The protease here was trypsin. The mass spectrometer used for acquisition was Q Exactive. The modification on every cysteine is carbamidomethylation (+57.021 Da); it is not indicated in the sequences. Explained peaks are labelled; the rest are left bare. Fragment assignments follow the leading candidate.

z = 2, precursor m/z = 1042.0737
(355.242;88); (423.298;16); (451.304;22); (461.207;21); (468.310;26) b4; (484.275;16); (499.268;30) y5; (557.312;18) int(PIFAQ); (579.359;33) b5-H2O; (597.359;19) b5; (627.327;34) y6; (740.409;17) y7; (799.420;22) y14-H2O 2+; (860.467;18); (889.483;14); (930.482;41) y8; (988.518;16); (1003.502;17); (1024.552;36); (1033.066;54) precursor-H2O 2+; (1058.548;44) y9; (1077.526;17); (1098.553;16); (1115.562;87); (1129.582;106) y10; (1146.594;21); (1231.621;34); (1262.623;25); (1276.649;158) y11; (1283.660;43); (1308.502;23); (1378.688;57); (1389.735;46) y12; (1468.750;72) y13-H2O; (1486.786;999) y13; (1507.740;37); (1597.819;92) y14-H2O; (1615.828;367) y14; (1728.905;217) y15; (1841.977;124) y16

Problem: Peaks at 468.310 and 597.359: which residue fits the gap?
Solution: The gap is 129.049, which matches glutamate (E), residue mass 129.043.

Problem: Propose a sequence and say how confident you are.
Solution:
- QILIEPIFAQW[+3.9949]IQSAHGK	90%

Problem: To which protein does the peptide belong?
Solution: Photosystem I P700 chlorophyll a apoprotein A2 (psaB, P56767), residues 452 to 469; number of other genes with the same peptide: 2.

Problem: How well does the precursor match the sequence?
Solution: theoretical_mz=1042.0704; error=+3.2 ppm.